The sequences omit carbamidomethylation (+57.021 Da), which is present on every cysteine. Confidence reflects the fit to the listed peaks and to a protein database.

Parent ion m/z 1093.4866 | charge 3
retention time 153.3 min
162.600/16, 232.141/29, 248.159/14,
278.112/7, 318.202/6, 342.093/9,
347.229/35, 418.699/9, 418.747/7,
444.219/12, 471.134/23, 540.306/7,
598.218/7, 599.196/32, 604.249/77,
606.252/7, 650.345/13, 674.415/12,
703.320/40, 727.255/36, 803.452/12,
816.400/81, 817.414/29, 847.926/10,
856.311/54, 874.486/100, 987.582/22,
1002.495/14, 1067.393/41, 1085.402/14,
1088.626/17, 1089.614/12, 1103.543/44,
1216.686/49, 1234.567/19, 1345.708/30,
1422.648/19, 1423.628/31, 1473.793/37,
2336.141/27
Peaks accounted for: 232.14 (y(2)), 444.22 (y(4)), 604.25 (y(5)), 703.32 (y(6)), 816.40 (y(7)), 1002.50 (y(9)), 1103.54 (y(10)), 1422.65 (y(13)), 278.11 (b(2))
Top hit: NYDGDVQSDSVAQGYGSLGMMTSVLVCPDGR
Probability: 90%
Chemical formula: C135H212N38O51S3 | Error: +1.6 ppm | Explained intensity: 30% | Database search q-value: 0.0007 | Order not shown by the fragments: N1-Y2, D3-L18, G19-M21, S23-V24, P28-D29, G30-R31

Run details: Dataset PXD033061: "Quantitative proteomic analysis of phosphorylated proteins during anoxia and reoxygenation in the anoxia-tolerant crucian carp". The sample derives from Carassius carassius. Sample conditions: material: brain; extract: phosphopeptides (TiO2 enrichment). Enzymatic digestion was performed using trypsin. The data come from Q Exactive.